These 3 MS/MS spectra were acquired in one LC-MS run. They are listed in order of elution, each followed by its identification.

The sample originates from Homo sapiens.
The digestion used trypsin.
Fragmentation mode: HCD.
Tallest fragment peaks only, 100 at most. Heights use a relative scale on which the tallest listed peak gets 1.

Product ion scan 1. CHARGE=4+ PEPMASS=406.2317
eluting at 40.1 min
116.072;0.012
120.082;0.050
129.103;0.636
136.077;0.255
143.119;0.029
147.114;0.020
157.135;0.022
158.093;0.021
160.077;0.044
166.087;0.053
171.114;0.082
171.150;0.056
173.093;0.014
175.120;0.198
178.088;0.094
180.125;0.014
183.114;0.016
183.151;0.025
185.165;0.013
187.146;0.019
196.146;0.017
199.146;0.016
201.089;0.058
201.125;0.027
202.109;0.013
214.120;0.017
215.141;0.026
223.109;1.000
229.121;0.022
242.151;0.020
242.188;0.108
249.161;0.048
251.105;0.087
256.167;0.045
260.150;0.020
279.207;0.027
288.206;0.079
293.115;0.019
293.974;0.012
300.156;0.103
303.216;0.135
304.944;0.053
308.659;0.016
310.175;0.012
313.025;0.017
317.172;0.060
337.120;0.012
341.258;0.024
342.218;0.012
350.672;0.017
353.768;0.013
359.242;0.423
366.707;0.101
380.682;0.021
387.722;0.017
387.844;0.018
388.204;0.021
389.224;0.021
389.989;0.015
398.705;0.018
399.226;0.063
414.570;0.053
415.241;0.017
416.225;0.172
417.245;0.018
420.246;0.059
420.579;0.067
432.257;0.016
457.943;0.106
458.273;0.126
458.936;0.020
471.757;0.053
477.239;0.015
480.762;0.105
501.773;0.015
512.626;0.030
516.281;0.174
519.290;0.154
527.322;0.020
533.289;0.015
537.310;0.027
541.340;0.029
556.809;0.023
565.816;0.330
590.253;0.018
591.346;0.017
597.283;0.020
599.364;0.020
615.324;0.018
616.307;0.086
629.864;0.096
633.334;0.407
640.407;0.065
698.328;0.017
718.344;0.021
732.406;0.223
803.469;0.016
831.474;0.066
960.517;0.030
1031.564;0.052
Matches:
  SYLKVAEVVNSEKR (confident)
Bond coverage: 12 of 13
Peak labels: 136.077 imm. Y; 143.119 int(VA-CO); 158.093 y_1-NH3; 171.114 int(VA); 171.150 int(VV-CO); 173.093 int(AE-CO); 175.120 y_1; 199.146 int(VV); 201.089 int(AE); 201.125 int(EV-CO); 214.120 int(VN); 223.109 a_2; 229.121 int(EV); 242.188 int(LK); 251.105 b_2; 260.150 y_4++; 300.156 int(VAE); 303.216 y_2; 308.659 y_5-NH3++; 317.172 y_5++; 341.258 int(LKV); 366.707 y_6++; 399.226 int(VAEV); 420.246 y_11+++; 420.579 y_11+++ 13C; 432.257 y_3; 457.943 y_12+++; 458.273 y_12+++ 13C; 471.757 y_8-H2O++; 480.762 y_8++; 516.281 y_9++; 519.290 y_4; 556.809 y_10-H2O++; 565.816 y_10++; 615.324 y_5-H2O; 616.307 y_5-NH3; 629.864 y_11++; 633.334 y_5; 732.406 y_6; 831.474 y_7; 960.517 y_8; 1031.564 y_9

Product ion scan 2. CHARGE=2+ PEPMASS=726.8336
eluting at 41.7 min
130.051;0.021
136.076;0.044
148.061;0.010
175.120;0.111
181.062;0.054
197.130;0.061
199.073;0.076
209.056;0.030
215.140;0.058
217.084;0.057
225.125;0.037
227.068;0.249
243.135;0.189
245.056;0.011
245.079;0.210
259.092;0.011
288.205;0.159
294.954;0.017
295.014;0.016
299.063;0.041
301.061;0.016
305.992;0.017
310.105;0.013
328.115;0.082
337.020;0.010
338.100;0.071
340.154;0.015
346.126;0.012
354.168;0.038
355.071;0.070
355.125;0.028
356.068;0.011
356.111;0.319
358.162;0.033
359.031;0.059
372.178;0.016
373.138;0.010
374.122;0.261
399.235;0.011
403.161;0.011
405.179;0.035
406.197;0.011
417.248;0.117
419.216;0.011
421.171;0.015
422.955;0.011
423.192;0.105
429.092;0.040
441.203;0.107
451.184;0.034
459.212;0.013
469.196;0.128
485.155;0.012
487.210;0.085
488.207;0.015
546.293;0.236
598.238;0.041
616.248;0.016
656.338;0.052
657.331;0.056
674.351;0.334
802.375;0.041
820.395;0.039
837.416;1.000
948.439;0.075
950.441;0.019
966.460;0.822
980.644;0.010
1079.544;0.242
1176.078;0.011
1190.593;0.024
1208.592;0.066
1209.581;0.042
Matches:
  EDQ[Deamidated]LEYQEELR (confident)
Bond coverage: 9 of 10
Peak labels: 136.076 imm. Y; 175.120 y_1; 215.140 int(Q[Deamidated]L-CO); 217.084 a_2; 227.068 b_2-H2O; 243.135 int(Q[Deamidated]L); 245.079 b_2; 259.092 int(EE); 288.205 y_2; 346.126 a_3; 354.168 int(Q[Deamidated]LE-H2O); 356.111 b_3-H2O; 358.162 int(DQ[Deamidated]L); 372.178 int(Q[Deamidated]LE); 374.122 b_3; 399.235 y_3-H2O; 406.197 int(LEY); 417.248 y_3; 419.216 y_6++; 459.212 a_4; 469.196 b_4-H2O; 487.210 b_4; 546.293 y_4; 598.238 b_5-H2O; 616.248 b_5; 656.338 y_5-H2O; 657.331 y_5-NH3; 674.351 y_5; 820.395 y_6-NH3; 837.416 y_6; 966.460 y_7; 1079.544 y_8; 1208.592 y_9

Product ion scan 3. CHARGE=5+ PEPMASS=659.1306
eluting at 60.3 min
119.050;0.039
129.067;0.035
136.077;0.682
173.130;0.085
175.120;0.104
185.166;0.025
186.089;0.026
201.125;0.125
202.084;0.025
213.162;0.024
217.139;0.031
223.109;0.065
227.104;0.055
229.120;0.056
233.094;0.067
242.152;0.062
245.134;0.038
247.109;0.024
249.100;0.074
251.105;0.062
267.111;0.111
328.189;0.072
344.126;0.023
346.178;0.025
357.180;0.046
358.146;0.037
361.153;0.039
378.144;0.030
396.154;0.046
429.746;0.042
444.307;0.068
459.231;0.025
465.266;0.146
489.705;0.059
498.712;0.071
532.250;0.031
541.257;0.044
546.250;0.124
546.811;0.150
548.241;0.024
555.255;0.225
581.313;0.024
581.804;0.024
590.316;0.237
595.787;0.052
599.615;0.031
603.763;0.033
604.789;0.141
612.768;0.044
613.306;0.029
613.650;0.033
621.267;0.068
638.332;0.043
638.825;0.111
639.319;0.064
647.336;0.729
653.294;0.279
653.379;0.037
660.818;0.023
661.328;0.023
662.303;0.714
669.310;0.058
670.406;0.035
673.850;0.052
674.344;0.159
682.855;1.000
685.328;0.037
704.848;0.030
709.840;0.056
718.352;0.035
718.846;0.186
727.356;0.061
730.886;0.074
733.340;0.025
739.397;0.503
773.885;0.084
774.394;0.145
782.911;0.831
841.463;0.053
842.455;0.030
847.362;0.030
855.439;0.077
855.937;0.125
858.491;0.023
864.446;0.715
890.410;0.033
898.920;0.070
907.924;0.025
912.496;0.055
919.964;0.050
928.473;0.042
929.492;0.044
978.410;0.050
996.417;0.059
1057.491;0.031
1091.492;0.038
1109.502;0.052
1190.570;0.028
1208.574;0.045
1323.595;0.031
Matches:
  EHEKDPEMLVDLQYSLANSYASTPELRR (confident)
Bond coverage: 18 of 27
Peak labels: 136.077 imm. Y; 173.130 int(SL-CO); 175.120 y_1; 185.166 int(LV-CO); 186.089 int(AN); 201.125 int(SL); 202.084 int(NS); 213.162 int(LV); 217.139 int(ML-CO); 223.109 int(YS-CO); 227.104 int(PE); 229.120 int(DL); 233.094 int(YS-H2O); 242.152 int(LQ); 245.134 int(ML); 249.100 b_2-H2O; 251.105 int(YS); 267.111 b_2; 328.189 int(LVD); 357.180 int(DLQ); 358.146 int(PEM); 378.144 b_3-H2O; 396.154 b_3; 429.746 y_7++; 444.307 y_3; 459.231 int(MLVD); 465.266 y_8++; 489.705 b_8-H2O++; 498.712 b_8++; 546.250 b_9-H2O++; 555.255 b_9++; 581.313 y_10-H2O++; 581.804 y_10-NH3++; 590.316 y_10++; 595.787 b_10-H2O++; 604.789 b_10++; 621.267 b_5-H2O; 638.332 y_11-H2O++; 638.825 y_11-NH3++; 647.336 y_11++; 653.294 b_11-H2O++; 653.379 y_5-NH3; 662.303 b_11++; 670.406 y_5; 673.850 y_12-H2O++; 674.344 y_12-NH3++; 682.855 y_12++; 685.328 int(PEMLVD); 709.840 b_12-H2O++; 718.846 b_12++; 730.886 y_13-NH3++; 739.397 y_13++; 774.394 y_14-NH3++; 782.911 y_14++; 841.463 y_7-NH3; 847.362 b_7-H2O; 855.439 y_15-H2O++; 855.937 y_15-NH3++; 858.491 y_7; 864.446 y_15++; 898.920 b_15-H2O++; 907.924 b_15++; 912.496 y_8-NH3; 919.964 y_16-NH3++; 928.473 y_16++; 978.410 b_8-H2O; 996.417 b_8; 1091.492 b_9-H2O; 1109.502 b_9; 1190.570 b_10-H2O; 1208.574 b_10; 1323.595 b_11